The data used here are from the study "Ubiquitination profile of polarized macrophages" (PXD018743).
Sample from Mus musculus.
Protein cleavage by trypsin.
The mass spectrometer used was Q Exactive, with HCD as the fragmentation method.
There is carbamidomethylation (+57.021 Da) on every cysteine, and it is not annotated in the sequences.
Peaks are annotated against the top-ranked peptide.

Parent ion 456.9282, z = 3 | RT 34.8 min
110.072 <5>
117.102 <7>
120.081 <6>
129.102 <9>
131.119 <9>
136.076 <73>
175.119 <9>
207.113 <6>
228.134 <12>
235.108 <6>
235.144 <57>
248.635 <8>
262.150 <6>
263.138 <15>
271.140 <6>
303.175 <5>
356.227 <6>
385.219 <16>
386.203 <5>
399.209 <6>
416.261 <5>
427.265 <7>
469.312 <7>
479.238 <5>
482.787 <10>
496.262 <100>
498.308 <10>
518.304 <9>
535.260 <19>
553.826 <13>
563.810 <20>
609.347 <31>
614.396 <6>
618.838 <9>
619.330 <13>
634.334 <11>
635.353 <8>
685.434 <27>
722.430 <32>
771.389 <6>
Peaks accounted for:
| m/z | ion |
|---|---|
| 175.119 | y1 +R |
| 262.150 | y2 +S |
| 399.209 | y3 +H |
| 496.262 | y4 +P |
| 248.635 | y4++ |
| 609.347 | y5 +I |
| 722.430 | y6 +I |
| 482.787 | y7++ +K[GG] |
| 518.304 | y8++ +A |
| 553.826 | y9++ +A |
| 635.353 | y10++ +Y |
| 263.138 | b2 +VY |
| 479.238 | y4-NH3 |
| 235.144 | a2 |
| 207.113 | internal YA-CO |
| 235.108 | internal YA |
| 356.227 | internal K[GG]I |
| 385.219 | internal AAK[GG] |
| 427.265 | internal AK[GG]I |
| 469.312 | internal K[GG]II |
| 110.072 | immonium H |
| 136.076 | immonium Y |
Match: VYAAK[GG]IIPHSR
How sure: very strong
PTMs: a diglycine remnant of ubiquitin on K5; Chemical formula: C62H101N19O16; Monoisotopic mass: 1367.7674 Da; Share of listed intensity explained: 70%; Bonds covered: 10 of 10; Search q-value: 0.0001; Source protein: Serine/threonine-protein kinase PLK2 (Plk2, P53351)